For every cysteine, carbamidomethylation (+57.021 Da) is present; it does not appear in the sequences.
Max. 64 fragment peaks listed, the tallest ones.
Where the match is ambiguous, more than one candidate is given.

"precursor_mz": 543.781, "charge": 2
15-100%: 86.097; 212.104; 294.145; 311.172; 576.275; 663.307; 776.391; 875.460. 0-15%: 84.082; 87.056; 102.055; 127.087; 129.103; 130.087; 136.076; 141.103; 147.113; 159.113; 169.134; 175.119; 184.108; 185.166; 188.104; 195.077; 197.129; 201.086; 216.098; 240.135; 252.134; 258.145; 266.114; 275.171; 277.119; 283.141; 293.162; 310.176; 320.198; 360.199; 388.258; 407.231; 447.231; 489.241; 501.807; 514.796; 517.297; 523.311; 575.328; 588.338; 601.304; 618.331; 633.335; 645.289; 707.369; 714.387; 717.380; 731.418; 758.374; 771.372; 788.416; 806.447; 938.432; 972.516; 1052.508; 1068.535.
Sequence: NPVISSENAR
Match probability: 99%
Alternative assignments: none in contention
Modifications: none; Theoretical neutral mass: 1085.5465 Da; Bonds covered: 8 of 9; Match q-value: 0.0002; Protein: UDP-N-acetylenolpyruvoylglucosamine reductase (murB, A0A7H8UCD7); Order taken from the database: N8-A9
Fragment annotation:
175.12: y1
360.20: y3
489.24: y4
576.28: y5
663.31: y6
776.39: y7
875.46: y8
972.52: y9
212.10: b2
311.17: b3
758.37: y7-H2O
195.08: b2-NH3
293.16: b3-H2O
294.15: b3-NH3
407.23: b4-NH3
87.06: a1
184.11: a2
169.13: internal PV-CO
197.13: internal PV
86.10: Imm-L/I
102.06: Imm-E

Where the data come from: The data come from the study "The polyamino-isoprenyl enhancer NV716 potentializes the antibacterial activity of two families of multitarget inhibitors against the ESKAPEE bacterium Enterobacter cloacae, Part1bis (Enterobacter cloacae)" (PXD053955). This one is from Enterobacter cloacae. Conditions of this sample: strain: ATCC 23355; material: cell lysate; extract: streptavidin enrichment of click-labelled proteins. Protein cleavage by trypsin. Spectra were acquired on Q Exactive Plus. Multiply charged fragments may be listed at their singly charged m/z, since the data were charge-deconvoluted.